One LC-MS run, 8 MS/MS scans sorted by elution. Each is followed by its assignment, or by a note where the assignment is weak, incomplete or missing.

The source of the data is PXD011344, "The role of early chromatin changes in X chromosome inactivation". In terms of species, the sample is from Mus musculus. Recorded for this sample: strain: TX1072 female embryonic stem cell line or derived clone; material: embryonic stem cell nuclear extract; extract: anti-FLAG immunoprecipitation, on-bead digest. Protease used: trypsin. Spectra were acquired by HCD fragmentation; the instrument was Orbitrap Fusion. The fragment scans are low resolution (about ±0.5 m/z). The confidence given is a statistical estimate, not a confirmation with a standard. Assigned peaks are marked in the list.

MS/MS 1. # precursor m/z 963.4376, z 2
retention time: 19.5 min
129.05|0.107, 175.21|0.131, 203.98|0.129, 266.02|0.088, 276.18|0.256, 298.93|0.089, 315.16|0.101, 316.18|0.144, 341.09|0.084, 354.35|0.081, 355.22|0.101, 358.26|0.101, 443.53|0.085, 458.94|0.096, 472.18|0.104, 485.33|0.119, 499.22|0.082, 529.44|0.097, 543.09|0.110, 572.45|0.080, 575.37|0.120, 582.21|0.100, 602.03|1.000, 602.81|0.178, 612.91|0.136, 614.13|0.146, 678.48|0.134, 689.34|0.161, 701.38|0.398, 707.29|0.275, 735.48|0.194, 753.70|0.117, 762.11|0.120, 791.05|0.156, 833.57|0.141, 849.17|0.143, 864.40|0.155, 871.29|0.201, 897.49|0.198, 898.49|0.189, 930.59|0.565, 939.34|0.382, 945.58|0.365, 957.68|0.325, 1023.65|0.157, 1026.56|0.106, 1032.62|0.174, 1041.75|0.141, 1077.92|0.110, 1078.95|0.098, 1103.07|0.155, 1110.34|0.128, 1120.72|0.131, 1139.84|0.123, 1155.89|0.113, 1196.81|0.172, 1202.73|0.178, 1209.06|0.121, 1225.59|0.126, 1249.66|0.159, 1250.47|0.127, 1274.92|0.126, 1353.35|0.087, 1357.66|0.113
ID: unassigned

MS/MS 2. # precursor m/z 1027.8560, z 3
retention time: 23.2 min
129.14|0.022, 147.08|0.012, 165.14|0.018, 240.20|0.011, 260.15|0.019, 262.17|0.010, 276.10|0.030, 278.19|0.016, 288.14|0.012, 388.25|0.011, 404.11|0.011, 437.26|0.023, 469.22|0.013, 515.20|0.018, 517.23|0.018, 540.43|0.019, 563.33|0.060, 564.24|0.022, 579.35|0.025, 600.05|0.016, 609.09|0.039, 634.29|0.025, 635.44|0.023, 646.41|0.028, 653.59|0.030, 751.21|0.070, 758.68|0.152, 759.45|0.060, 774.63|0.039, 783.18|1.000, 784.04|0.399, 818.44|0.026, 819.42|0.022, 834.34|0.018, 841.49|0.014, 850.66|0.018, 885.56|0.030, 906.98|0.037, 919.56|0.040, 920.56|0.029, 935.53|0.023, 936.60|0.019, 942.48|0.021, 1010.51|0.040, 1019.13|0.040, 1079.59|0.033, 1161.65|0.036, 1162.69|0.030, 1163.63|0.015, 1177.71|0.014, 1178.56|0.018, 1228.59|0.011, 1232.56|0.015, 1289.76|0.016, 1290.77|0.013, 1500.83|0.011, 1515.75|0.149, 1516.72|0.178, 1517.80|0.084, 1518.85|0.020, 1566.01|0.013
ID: no peptide assigned

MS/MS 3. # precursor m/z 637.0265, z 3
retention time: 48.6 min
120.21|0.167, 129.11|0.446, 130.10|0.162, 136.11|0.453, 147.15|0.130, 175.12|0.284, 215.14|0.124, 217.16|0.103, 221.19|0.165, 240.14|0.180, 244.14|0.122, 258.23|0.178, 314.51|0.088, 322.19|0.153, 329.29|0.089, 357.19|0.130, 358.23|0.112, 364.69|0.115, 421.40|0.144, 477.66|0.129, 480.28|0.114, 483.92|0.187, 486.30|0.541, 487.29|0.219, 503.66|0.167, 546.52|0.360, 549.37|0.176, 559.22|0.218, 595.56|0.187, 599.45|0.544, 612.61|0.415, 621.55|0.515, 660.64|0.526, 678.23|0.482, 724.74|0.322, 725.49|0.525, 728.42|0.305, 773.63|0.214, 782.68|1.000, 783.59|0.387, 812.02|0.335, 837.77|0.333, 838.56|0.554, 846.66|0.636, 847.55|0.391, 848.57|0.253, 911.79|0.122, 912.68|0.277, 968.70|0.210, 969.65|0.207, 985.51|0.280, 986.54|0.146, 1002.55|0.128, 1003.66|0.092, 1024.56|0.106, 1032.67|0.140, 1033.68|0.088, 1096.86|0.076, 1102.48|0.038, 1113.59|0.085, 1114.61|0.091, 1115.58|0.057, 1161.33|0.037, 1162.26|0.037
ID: unidentified

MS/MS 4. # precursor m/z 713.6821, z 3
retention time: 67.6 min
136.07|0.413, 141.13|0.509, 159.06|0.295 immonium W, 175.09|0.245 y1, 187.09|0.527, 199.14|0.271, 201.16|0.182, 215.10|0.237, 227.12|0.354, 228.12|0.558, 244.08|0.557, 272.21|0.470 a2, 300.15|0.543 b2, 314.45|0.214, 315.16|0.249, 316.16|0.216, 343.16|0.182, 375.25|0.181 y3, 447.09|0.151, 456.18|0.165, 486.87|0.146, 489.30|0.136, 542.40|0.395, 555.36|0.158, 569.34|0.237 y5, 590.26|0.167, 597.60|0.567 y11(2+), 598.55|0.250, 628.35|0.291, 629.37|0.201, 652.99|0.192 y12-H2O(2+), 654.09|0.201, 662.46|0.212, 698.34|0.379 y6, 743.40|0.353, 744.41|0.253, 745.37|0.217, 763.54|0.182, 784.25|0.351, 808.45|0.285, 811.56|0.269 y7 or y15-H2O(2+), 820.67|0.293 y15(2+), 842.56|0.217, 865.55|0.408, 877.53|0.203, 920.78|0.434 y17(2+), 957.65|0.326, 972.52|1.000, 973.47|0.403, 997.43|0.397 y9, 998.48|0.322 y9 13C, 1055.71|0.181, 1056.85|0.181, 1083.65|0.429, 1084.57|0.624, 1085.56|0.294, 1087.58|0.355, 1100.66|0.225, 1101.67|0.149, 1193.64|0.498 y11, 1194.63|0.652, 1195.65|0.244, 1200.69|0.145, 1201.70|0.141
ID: LWSLDSDEPVADIEGHTVR (very likely)

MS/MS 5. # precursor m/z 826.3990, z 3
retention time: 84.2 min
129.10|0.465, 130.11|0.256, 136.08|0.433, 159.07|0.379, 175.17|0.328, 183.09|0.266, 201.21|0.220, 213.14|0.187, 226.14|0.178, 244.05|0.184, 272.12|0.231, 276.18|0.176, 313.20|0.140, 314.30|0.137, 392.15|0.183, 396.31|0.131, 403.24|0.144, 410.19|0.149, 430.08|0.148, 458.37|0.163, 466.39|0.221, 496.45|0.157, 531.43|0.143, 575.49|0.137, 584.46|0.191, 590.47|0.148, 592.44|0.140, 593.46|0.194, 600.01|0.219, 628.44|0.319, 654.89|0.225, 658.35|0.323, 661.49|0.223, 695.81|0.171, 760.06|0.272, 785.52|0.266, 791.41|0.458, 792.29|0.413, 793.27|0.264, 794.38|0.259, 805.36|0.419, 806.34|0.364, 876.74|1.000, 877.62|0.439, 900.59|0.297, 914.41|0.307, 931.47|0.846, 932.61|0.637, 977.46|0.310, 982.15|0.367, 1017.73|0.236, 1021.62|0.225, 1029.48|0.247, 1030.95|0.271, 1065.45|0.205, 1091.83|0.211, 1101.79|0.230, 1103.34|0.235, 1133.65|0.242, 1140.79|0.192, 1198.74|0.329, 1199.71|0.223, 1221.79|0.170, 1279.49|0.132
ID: unassigned

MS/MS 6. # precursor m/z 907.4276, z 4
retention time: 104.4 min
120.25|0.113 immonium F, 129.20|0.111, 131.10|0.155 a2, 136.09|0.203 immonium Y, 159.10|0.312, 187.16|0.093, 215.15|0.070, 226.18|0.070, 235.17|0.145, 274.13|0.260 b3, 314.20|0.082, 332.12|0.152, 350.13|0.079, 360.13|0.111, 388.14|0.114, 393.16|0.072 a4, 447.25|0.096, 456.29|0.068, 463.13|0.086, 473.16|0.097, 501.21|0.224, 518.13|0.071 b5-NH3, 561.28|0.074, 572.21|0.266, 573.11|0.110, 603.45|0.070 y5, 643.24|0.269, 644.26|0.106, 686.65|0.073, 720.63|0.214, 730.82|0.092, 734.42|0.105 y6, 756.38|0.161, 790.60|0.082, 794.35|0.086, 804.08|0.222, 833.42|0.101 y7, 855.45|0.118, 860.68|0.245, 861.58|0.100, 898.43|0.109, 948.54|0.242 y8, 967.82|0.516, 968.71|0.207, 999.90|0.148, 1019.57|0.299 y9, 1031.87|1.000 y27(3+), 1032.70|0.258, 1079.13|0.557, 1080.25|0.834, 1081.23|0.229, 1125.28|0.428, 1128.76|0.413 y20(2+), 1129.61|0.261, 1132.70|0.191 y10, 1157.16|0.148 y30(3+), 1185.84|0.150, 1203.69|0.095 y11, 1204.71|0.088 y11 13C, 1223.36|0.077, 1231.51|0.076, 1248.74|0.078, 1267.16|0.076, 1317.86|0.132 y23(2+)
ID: SADFNPDFVFTEKEGMYDGSWALADVMSQLKK (very likely)

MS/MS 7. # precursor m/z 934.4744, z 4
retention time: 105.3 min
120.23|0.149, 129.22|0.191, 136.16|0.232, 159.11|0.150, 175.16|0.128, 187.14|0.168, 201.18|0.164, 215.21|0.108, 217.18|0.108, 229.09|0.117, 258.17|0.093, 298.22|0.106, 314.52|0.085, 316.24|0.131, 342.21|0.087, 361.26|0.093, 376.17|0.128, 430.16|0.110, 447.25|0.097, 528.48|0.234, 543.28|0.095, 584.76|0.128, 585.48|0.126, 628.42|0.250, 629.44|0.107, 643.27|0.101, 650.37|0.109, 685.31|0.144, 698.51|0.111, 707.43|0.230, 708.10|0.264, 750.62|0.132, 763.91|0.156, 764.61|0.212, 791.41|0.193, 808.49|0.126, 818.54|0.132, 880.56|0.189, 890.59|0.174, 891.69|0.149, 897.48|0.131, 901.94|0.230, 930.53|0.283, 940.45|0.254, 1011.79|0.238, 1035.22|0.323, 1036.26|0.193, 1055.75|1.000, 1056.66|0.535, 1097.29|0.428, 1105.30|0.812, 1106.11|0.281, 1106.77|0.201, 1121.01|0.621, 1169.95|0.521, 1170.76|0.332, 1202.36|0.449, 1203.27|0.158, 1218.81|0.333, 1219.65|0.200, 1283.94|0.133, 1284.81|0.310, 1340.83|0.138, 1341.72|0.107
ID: no reliable match

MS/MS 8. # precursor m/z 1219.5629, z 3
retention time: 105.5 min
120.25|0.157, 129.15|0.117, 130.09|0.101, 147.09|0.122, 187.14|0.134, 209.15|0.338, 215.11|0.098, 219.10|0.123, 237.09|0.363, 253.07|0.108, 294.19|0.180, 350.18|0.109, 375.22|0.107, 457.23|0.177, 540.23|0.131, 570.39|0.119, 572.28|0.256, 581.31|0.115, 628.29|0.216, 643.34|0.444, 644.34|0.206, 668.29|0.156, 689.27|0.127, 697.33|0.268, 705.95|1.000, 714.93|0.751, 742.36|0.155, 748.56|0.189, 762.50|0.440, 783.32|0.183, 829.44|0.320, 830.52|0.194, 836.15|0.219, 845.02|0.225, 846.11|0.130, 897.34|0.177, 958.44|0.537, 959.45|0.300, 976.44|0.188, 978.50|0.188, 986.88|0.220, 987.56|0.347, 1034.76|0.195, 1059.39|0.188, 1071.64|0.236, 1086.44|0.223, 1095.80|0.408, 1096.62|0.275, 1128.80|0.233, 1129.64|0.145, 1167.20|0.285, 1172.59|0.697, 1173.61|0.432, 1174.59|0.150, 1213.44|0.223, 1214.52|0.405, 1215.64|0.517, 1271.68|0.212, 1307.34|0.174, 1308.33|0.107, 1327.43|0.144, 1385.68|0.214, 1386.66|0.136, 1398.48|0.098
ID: unidentified